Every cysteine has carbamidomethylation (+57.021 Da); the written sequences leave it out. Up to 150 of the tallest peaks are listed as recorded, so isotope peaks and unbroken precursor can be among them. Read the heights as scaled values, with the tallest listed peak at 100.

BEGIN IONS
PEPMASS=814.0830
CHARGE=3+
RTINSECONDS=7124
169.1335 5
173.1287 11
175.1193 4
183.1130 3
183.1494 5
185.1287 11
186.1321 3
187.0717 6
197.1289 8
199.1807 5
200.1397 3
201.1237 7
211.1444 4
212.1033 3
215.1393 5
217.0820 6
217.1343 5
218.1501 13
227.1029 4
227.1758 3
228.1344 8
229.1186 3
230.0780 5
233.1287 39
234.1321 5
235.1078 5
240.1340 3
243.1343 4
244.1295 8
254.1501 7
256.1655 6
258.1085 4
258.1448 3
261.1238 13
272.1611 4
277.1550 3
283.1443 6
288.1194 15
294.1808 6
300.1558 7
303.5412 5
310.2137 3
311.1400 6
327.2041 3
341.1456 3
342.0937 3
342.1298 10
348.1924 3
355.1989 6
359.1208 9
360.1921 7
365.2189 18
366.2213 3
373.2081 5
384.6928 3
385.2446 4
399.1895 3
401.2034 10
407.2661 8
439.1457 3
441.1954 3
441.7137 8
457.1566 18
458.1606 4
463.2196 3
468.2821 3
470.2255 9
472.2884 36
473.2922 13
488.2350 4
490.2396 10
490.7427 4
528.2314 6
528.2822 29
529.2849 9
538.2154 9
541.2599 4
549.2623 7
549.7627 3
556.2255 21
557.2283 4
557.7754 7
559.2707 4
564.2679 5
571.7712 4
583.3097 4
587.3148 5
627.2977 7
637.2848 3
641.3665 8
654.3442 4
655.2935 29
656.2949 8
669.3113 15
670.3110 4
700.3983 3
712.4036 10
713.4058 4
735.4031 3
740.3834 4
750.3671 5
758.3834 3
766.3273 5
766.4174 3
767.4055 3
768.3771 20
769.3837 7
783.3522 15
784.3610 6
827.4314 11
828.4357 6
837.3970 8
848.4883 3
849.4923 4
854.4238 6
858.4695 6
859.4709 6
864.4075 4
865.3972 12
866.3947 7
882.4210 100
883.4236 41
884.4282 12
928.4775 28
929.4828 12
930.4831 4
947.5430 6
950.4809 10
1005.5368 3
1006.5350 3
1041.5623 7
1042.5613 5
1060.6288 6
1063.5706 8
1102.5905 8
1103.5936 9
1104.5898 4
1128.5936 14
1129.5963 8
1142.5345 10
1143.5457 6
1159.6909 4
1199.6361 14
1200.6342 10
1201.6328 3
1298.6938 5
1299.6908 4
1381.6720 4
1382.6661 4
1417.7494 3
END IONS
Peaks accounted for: y2 = 218.15, y3 = 365.22, y3 2+ = 183.11, y4 = 528.28, y5 = 641.37, y6 = 712.40, y7 = 827.43, y8 = 928.48, y9 = 1041.56, y10 = 1128.59, y11 = 1199.64, y12 = 1298.69, b2 = 197.13, b4 = 441.20, b5 = 556.23, b6 = 655.29, b7 = 768.38, b8 = 882.42, b10 = 1142.53, y2-H2O = 200.14, y2-NH3 = 201.12, y3-NH3 = 348.19, b5-H2O = 538.22, b6-H2O = 637.28, b7-H2O = 750.37, b8-H2O = 864.41, b8-NH3 = 865.40, b13-H2O = 1381.67, a2 = 169.13, a5 = 528.23, a6 = 627.30, a7 = 740.38, a8 = 854.42, int(AI) = 185.13, int(DA) = 187.07, int(NP) = 212.10, int(IT) = 215.14, int(TD) = 217.08, int(PE) = 227.10, int(LN) = 228.13, int(PY-CO) = 233.13, int(VAS-H2O) = 240.13, int(ASI-H2O) = 254.15, int(VAS) = 258.14, int(PY) = 261.12, int(ASI) = 272.16, int(IY) = 277.16, int(YF-CO) = 283.14, int(TDA) = 288.12, int(DAI) = 300.16, int(YF) = 311.14, int(VLN) = 327.20, int(PED) = 342.13, int(PYV) = 360.19, int(ASIT) = 373.21, int(ITDA) = 401.20, int(PEDD) = 457.16, int(DAIY) = 463.22, int(PEDDVL) = 669.31, int(AI) isotope = 186.13, int(PY-CO) isotope = 234.13, y3 isotope = 366.22, int(PEDD) isotope = 458.16, y4 isotope = 529.28, b5 isotope = 557.23, b6 isotope = 656.29, int(PEDDVL) isotope = 670.31, y6 isotope = 713.41, b7 isotope = 769.38, y7 isotope = 828.44, b8-NH3 isotope = 866.39, b8 isotope = 883.42, b8 2nd isotope = 884.43, y8 isotope = 929.48, y8 2nd isotope = 930.48, y9 isotope = 1042.56, y10 isotope = 1129.60, b10 isotope = 1143.55, y11 isotope = 1200.63, y11 2nd isotope = 1201.63, y12 isotope = 1299.69, b13-H2O isotope = 1382.67
What it could be:
- VPEDDVLNPYVASITDAIYFAK (99%)
Elemental formula: C113H170N24O36
Theoretical neutral mass: 2439.2210 Da
Mass error: +2.5 ppm
Matched intensity: 68%
Bonds covered: 17 of 21
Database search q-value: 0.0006
Residues the ladder does not order: V1-P2, E3-D4, P9-Y10, A21-K22

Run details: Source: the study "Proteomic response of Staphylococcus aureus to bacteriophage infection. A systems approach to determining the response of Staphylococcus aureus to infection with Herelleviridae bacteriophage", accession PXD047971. Organism of origin: Staphylococcus aureus. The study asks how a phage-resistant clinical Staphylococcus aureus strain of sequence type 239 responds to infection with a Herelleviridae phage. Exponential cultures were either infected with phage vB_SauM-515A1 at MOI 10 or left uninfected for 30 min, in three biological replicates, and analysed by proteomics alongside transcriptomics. Recorded for this sample: strain: SA191REV (sequence type 239); material: cells; medium: LB. Protein digestion was performed with trypsin. The data come from Q Exactive HF.